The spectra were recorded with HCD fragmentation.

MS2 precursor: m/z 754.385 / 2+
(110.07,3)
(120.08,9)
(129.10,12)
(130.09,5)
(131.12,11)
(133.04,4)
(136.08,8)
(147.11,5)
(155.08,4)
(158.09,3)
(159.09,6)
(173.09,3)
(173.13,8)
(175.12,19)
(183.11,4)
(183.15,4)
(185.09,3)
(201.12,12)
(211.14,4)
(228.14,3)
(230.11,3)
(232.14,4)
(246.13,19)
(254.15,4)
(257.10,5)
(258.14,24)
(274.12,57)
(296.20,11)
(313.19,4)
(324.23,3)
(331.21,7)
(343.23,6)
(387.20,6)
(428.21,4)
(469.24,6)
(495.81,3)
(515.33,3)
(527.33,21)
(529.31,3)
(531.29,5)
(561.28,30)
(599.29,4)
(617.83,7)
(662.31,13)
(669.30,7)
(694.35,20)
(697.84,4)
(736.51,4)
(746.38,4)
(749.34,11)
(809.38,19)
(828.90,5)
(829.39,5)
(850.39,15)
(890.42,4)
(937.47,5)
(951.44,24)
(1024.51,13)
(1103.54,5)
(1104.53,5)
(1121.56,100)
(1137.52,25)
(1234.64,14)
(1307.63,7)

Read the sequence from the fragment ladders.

The neutral mass is 1506.755 Da for the 2+ precursor at m/z 754.385.

y-ion ladder, read starting at the C-terminus, from H2O plus a proton (19.018):
y1 175.12: +156.10 = R
y2 232.14: +57.02 = G
y3 331.21: +99.07 = V
y5 531.29: +200.08 = a gap that could be A + E
y6 694.35: +163.06 = Y
y7 809.38: +115.03 = D
y8 937.47: +128.09 = K
y9 1024.51: +87.04 = S
y10 1121.56: +97.05 = P
y11 1234.64: +113.08 = L/I
The last y ion falls 273.12 short of MH+, which corresponds to a gap that could be C(+57.02) + L/I, or S + W

b ladder, starting at 1.007 for a proton, read from the N-terminus:
b2 274.12: +273.11 = a gap that could be C(+57.02) + L/I, or S + W
b3 387.20: +113.08 = L/I

Together the steps give {273.11}LPSKDY{200.08}VGR, with each open stretch written as its mass. Each L may be isoleucine.

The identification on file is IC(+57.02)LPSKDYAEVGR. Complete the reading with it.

273.11 Da is IC(+57.02), whose residues add up to 273.115.
200.08 Da is AE, whose residues add up to 200.080.
Its calculated mass is 1506.750 Da, and the precursor gives 1506.755.

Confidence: confident, 99%
Interpreted peaks:
133.04 → imm. C(cam)
136.08 → imm. Y
158.09 → y1-NH3
175.12 → y1
183.15 → internal-LP-CO
185.09 → internal-PS
211.14 → internal-LP
232.14 → y2
246.13 → a2
274.12 → b2
313.19 → internal-PSK
331.21 → y3
387.20 → b3
428.21 → internal-PSKD
469.24 → y8 2+
531.29 → y5
561.28 → y10 2+
617.83 → y11 2+
662.31 → internal-PSKDYA
694.35 → y6
697.84 → y12 2+
809.38 → y7
937.47 → y8
1024.51 → y9
1103.54 → y10-H2O
1104.53 → y10-NH3
1121.56 → y10
1234.64 → y11